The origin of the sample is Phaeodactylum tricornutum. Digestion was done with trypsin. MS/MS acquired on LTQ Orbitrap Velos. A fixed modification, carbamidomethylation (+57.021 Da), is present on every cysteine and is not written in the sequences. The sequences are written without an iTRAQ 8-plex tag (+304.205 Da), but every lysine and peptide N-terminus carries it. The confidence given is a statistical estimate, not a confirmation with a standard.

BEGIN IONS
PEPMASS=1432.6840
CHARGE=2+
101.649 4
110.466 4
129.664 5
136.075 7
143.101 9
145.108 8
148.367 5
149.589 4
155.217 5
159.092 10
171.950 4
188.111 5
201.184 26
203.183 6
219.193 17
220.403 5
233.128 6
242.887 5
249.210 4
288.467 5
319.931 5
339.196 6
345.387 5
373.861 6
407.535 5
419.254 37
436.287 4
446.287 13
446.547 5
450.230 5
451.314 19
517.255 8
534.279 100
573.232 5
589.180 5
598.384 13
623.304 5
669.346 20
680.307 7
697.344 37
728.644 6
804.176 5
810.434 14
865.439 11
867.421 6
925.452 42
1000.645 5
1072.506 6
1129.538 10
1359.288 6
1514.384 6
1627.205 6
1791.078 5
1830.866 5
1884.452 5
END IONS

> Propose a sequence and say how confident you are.
NDYIDFGWDSFDEETQFK
Posterior probability: 99%
Lower-ranked matches: -

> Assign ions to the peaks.
ion	m/z
y1	451.314
y2	598.384
b1	419.254
b2	534.279
b3	697.344
b4	810.434
b5	925.452
b6	1072.506
b7	1129.538
b2-NH3	517.255
b3-NH3	680.307
a3	669.346
imm(Y)	136.075
imm(W)	159.092

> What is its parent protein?
Fucoxanthin-chlorophyll a-c binding protein F, chloroplastic (FCPF, Q41094), residues 148 to 165; number of other genes with the same peptide: 1.

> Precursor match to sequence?
Calc. m/z 1432.6792, error +3.4 ppm.